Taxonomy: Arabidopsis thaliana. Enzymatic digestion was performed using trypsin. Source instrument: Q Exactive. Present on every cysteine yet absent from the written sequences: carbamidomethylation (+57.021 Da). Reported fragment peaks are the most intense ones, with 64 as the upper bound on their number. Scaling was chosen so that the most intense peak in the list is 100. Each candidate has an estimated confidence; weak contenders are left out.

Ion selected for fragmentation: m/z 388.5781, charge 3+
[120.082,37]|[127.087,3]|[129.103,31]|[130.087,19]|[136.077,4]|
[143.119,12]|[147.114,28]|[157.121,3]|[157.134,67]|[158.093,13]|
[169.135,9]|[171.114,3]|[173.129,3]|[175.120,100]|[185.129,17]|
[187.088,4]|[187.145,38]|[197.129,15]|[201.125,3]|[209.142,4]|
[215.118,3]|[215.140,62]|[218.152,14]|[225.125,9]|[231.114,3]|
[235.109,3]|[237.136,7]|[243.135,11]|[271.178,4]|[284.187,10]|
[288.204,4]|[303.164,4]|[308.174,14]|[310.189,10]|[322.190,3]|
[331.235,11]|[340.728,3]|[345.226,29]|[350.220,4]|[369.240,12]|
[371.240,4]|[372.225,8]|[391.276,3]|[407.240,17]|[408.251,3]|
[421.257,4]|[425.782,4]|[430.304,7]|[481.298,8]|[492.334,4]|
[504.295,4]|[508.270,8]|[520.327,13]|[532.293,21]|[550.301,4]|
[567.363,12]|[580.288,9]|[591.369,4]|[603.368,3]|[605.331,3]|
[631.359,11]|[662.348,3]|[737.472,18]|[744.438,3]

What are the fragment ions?
147.11 -> y1 +K, 218.15 -> y2 +A, 331.24 -> y3 +I, 430.30 -> y4 +V, 567.36 -> y5 +H, 284.19 -> y5²⁺, 340.73 -> y6²⁺ +L, 737.47 -> y7 +G, 369.24 -> y7²⁺, 425.78 -> y8²⁺ +L, 185.13 -> b2 +AL, 129.10 -> y1-H2O, 130.09 -> y1-NH3, 201.13 -> y2-NH3, 481.30 -> y9-H2O²⁺, 408.25 -> b8-H2O²⁺, 157.13 -> a2, 308.17 -> internal GLH, 350.22 -> internal LHV, 407.24 -> internal GLHV, 421.26 -> internal LGLH

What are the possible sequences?
ALELGLHVIAK (very high, 99%)

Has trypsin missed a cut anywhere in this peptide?
No.